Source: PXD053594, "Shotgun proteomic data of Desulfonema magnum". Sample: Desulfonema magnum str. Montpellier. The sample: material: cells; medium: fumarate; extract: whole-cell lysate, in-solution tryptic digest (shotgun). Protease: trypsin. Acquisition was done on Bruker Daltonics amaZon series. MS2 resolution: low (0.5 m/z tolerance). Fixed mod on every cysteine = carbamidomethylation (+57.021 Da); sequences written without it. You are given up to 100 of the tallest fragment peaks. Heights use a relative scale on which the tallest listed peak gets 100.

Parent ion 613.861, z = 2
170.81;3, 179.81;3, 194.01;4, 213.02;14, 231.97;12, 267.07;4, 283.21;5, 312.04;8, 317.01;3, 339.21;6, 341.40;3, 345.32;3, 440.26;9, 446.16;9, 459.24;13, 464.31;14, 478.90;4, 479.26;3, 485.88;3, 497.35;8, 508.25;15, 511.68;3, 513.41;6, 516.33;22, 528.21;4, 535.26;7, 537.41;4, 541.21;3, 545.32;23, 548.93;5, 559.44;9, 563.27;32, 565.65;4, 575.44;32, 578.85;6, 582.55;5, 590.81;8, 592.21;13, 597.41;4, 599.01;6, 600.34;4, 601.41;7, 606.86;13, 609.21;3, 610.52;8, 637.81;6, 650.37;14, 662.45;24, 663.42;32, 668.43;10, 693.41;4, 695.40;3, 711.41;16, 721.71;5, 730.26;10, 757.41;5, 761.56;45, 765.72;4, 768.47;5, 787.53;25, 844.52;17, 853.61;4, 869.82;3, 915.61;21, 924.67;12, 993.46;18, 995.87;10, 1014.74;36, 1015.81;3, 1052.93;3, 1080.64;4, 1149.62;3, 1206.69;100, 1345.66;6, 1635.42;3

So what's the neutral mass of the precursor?
1225.707 Da, found by subtracting 1.00728 from the m/z and multiplying the difference by 2.

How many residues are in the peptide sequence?
Residues: 12.

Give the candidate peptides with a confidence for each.
VIVQGITGNIGR
Confidence: firm, 99%

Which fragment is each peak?
y10 = 1014.74, y8 = 787.53, y5 = 516.33, y9 = 915.61, b7 = 711.41, y10²⁺ = 508.25, b2 = 213.02, y4 = 459.24, y2 = 231.97, b10 = 995.87, y7 = 730.26, b4 = 440.26, b6 = 610.52, b3 = 312.04, b5 = 497.35, b8 = 768.47, b7-H2O = 693.41, y6-NH3 = 600.34, y3 = 345.32, b5-H2O = 479.26, y10+i = 1015.81

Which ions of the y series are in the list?
y2, y3, y4, y5, y7, y8, y9 and y10.